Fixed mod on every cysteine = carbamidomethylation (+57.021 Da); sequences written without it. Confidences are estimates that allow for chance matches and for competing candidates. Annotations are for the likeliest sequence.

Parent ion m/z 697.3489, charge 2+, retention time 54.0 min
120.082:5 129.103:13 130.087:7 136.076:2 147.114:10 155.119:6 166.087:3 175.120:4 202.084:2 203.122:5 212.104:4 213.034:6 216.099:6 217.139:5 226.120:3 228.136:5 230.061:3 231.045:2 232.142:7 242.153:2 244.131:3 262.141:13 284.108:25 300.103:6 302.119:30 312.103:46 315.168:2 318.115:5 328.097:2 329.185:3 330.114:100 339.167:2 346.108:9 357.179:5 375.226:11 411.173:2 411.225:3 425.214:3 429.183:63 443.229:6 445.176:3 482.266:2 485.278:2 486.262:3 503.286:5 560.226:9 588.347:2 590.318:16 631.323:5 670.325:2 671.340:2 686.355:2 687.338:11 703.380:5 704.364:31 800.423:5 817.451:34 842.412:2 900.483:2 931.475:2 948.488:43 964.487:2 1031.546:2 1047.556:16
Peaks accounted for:
* 147.114 = y1 +K
* 262.141 = y2 +D
* 375.226 = y3 +L
* 503.286 = y4 +Q
* 590.318 = y5 +S
* 704.364 = y6 +N
* 817.451 = y7 +I
* 948.488 = y8 +M
* 1047.556 = y9 +V
* 129.103 = y1-H2O
* 130.087 = y1-NH3
* 244.131 = y2-H2O
* 485.278 = y4-H2O
* 486.262 = y4-NH3
* 686.355 = y6-H2O
* 687.338 = y6-NH3
* 800.423 = y7-NH3
* 230.061 = b2-H2O
* 315.168 = int. INS
* 329.185 = int. SQL
* 357.179 = int. QLD
* 443.229 = int. INSQ
Peptide matches: {"CSVVMINSQLDK": 0.99}
Modifications: only the fixed ones | Calculated monoisotopic mass: 1392.6741 Da | From protein: Acyl-coenzyme A thioesterase THEM4 (THEM4, Q5T1C6) | Protein positions: 191-202 | Organism: Homo sapiens | Measured neutral mass: 1392.683 Da | Residues the ladder does not order: C1-V3

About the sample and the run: The sample was taken from Homo sapiens. The technique used to fragment the peptides was HCD.